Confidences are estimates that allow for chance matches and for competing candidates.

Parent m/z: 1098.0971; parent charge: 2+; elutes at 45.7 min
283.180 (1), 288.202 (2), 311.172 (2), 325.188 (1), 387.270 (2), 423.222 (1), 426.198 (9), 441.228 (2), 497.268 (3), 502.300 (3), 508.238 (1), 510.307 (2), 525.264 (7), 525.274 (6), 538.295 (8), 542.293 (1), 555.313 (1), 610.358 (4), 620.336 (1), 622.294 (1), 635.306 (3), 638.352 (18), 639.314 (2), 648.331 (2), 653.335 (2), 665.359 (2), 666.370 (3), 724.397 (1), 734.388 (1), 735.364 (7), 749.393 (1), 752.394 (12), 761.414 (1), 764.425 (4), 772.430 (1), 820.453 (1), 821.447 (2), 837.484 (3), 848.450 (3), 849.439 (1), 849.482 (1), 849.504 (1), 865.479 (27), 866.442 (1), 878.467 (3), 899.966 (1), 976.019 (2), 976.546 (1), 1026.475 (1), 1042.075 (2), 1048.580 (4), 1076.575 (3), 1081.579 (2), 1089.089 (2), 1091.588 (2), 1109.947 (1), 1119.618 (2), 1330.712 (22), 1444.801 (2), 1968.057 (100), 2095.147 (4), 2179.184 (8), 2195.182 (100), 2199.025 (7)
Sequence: NIPNVDVLPNAGLNVYDVLR
Confidence: confident
Close rivals: none found
Chemical formula: C98H159N27O30; Calculated monoisotopic mass: 2194.1746 Da; Precursor mass error: +2.3 ppm; Matched intensity: 84%; Bond coverage: 14 of 19; Protein match: Large ribosomal subunit protein uL4 (rplD, B8H4D5); Organism: Caulobacter vibrioides; Observed mass: 2194.180 Da; Order taken from the database: N1-I2, N4-V5, P9-N10, G12-L13, L19-R20
Fragment assignments: 288.202 [y2], 311.172 [PNV internal], 325.188 [b3], 387.270 [y3], 426.198 [PNVD internal], 502.300 [y4], 510.307 [a5], 525.264 [PNVDV internal], 538.295 [b5], 635.306 [b6-18], 638.352 [PNVDVL internal], 648.331 [y5-17], 653.335 [b6], 665.359 [y5], 724.397 [a7], 734.388 [b7-18], 735.364 [b7-17], 752.394 [b7], 764.425 [y6], 820.453 [y15-18^2], 837.484 [a8], 848.450 [b8-17], 865.479 [b8], 878.467 [y7], 976.019 [y18-17^2], 1048.580 [y9], 1076.575 [b10], 1089.089 [precursor-18^2], 1119.618 [y10], 1330.712 [y12], 1968.057 [y18], 2195.182 [precursor]

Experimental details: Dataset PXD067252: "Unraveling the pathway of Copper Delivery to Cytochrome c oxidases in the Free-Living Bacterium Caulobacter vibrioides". This sample is of Caulobacter vibrioides NA1000 origin. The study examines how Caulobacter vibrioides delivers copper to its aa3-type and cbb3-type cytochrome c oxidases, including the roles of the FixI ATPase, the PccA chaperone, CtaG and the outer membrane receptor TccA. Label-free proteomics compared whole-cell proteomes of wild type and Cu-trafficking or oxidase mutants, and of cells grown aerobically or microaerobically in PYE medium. The protease here was trypsin. The mass spectrometer used for acquisition was timsTOF Pro.